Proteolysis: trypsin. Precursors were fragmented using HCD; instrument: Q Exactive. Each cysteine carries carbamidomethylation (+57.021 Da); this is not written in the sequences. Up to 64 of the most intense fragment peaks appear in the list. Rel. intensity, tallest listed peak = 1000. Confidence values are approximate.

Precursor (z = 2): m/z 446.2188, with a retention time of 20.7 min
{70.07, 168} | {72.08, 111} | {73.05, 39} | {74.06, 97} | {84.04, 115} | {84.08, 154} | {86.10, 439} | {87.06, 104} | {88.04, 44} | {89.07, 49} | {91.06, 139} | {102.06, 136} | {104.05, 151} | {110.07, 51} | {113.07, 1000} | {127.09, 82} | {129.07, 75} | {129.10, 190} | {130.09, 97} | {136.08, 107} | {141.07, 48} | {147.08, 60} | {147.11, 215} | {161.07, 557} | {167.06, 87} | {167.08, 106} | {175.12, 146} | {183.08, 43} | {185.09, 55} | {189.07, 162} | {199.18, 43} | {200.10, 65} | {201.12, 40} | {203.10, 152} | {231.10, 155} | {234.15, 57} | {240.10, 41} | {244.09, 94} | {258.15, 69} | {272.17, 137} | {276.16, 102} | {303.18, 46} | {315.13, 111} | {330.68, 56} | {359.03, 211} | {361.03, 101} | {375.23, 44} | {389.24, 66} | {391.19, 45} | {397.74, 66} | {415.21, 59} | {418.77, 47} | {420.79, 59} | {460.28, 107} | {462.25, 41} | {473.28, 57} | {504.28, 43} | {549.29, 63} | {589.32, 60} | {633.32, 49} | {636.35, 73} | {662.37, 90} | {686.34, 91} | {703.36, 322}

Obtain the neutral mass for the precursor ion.
Mass (neutral) 890.423 Da, computed as (m/z − 1.00728) × 2.

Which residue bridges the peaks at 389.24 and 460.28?
A difference of 71.04 is observed; it matches alanine (A), residue mass 71.04.

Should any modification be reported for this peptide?
No, there is none to report.

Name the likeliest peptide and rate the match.
1. GMNEALEK (prob. 0.99)

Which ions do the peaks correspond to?
147.11 [y1+ +K], 276.16 [y2+ +E], 389.24 [y3+ +L], 460.28 [y4+ +A], 589.32 [y5+ +E], 703.36 [y6+ +N], 189.07 [b2+ +GM], 129.10 [y1-H2O+], 130.09 [y1-NH3+], 258.15 [y2-H2O+], 686.34 [y6-NH3+], 161.07 [a2+], 315.13 [int(NEA)], 84.04 [E-H2O immonium], 84.08 [K-NH3 immonium], 86.10 [L/I immonium], 87.06 [N immonium], 102.06 [E immonium], 104.05 [M immonium]